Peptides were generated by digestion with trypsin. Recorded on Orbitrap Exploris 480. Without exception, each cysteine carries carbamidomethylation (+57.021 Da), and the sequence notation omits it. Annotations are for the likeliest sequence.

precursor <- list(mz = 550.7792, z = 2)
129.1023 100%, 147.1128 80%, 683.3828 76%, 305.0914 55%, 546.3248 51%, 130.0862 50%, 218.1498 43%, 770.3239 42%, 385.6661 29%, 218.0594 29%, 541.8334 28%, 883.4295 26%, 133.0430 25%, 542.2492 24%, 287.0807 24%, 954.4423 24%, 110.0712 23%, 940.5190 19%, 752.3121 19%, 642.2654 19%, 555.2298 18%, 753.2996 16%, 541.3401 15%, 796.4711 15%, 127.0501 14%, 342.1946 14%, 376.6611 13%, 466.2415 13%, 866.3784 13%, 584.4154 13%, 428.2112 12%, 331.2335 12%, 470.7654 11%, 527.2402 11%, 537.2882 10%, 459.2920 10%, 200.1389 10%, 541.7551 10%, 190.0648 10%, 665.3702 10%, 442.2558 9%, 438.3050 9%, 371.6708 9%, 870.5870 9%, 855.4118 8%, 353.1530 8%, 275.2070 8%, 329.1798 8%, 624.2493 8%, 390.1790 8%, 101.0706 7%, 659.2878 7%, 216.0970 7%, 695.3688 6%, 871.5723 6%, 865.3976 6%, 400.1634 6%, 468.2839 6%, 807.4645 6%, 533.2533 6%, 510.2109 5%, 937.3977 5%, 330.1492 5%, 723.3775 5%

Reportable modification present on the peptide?
Negative.

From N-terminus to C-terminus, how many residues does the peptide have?
The peptide has 10 residues.

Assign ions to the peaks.
101.0706 = imm Q, 110.0712 = imm H, 129.1023 = y1-H2O, 130.0862 = y1-NH3, 133.0430 = a1, 147.1128 = y1, 190.0648 = a2, 200.1389 = y2-H2O, 216.0970 = internal-SQ, 218.0594 = b2, 218.1498 = y2, 287.0807 = b3-H2O, 305.0914 = b3, 329.1798 = internal-SQL, 331.2335 = y3, 342.1946 = y6++, 376.6611 = b7-H2O++, 385.6661 = b7++, 400.1634 = b4-H2O, 442.2558 = y8++, 459.2920 = y4, 466.2415 = internal-IHSQ, 470.7654 = y9++, 527.2402 = a5, 546.3248 = y5, 555.2298 = b5, 624.2493 = b6-H2O, 642.2654 = b6, 665.3702 = y6-H2O, 683.3828 = y6, 752.3121 = b7-H2O, 753.2996 = b7-NH3, 770.3239 = b7, 796.4711 = y7, 865.3976 = b8-H2O, 866.3784 = b8-NH3, 940.5190 = y9, 954.4423 = b9

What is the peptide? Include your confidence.
1. CGSIHSQLAK - 99%

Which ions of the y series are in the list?
y1, y2, y3, y4, y5, y6, y7, y8 and y9.